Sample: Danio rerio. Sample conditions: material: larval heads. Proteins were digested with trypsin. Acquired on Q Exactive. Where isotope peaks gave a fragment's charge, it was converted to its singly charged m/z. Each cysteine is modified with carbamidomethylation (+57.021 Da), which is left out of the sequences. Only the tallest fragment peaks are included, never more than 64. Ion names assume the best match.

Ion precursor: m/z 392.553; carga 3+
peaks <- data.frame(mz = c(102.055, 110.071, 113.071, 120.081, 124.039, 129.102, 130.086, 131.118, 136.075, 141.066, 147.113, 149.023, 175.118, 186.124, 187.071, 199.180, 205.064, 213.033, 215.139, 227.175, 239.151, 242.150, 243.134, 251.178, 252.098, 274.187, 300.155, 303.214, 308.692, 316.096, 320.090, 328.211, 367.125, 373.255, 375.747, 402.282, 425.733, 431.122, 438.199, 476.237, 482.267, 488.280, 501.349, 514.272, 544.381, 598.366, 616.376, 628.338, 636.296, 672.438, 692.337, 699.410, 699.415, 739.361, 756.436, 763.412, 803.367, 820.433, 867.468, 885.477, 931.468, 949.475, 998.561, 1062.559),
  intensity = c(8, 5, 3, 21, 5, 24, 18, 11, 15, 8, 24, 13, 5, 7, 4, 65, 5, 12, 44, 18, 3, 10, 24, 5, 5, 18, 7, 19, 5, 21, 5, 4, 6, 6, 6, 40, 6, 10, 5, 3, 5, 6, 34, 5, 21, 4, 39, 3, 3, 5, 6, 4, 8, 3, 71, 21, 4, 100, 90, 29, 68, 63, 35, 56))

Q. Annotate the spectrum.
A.
147.113,y(1)
303.214,y(2)
402.282,y(3)
501.349,y(4)
251.178,y(4)(2+)
616.376,y(5)
308.692,y(5)(2+)
763.412,y(6)
820.433,y(7)
949.475,y(8)
1062.559,y(9)
227.175,b(2)
129.102,y(1)-H2O
130.086,y(1)-NH3
598.366,y(5)-H2O
699.415,y(6)-CH4SO
756.436,y(7)-CH4SO
885.477,y(8)-CH4SO
931.468,y(8)-H2O
998.561,y(9)-CH4SO
199.180,a(2)
187.071,int. EG
205.064,int. GM(ox)
215.139,int. LE-CO
243.134,int. LE
300.155,int. LEG
320.090,int. GM(ox)D
102.055,immonium E

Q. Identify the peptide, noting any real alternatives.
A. {"ILEGM(ox)DVVRK": "confident"}

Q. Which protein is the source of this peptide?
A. Peptidyl-prolyl cis-trans isomerase (ppib, Q6PBW4), residues 172 to 181.

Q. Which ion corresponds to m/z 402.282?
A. Assignment for m/z 402.282: y(3), i.e. the last 3 residues (VRK), charge 1+.

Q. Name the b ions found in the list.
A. b2.